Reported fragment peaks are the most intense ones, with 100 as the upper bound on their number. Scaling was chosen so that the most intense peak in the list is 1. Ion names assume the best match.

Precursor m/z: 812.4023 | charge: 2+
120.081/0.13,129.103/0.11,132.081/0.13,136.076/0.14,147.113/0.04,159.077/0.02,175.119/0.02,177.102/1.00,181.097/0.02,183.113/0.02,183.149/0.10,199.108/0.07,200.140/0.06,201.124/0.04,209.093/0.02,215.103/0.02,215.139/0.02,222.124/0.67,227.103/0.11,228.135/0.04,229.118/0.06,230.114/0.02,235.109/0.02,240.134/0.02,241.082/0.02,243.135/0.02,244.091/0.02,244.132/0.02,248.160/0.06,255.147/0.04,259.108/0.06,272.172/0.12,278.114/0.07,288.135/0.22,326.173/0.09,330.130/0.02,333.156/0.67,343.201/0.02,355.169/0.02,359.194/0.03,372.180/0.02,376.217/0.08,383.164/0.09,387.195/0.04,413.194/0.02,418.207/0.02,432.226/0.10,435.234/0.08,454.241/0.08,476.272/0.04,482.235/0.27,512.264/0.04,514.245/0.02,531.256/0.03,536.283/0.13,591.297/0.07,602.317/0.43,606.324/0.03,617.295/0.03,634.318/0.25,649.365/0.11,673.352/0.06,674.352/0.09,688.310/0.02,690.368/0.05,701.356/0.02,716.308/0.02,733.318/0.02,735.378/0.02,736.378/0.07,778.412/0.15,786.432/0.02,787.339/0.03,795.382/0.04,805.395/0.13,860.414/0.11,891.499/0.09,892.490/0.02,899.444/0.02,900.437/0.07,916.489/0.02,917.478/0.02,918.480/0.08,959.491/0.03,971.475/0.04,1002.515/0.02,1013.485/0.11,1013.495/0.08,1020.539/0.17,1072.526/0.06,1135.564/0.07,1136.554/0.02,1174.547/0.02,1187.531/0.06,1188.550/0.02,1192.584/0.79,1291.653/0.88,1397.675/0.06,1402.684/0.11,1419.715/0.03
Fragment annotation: {"120.081": "immonium F", "136.076": "immonium Y", "175.119": "y1", "177.102": "a1", "200.140": "int QV-CO", "215.139": "int IT", "228.135": "int QV", "243.135": "int EI", "255.147": "y2-NH3", "272.172": "y2", "333.156": "b2", "372.180": "int EIE", "418.207": "y3-NH3", "432.226": "b3", "435.234": "y3", "536.283": "y4", "649.365": "y5", "701.356": "y12-H2O++", "733.318": "b6", "778.412": "y6", "891.499": "y7", "1020.539": "y8", "1135.564": "y9", "1192.584": "y10", "1291.653": "y11", "1402.684": "y12-NH3", "1419.715": "y12"}
Top hit: [Carbamidomethyl]-FQVGDEIEITYPR
Conf.: 90%
Calculated monoisotopic mass: 1622.7940 Da

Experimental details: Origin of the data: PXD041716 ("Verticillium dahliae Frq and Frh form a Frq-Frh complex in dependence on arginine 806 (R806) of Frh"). Sampled organism(s): Verticillium dahliae JR2. Conditions of this sample: strain: JR2; material: mycelium; medium: simulated xylem medium; time: 2 days; extract: GFP pull-down eluate. Peptides were generated by digestion with trypsin. The measurements were made on Q Exactive HF. Note that fragments of known charge are reported as if singly charged.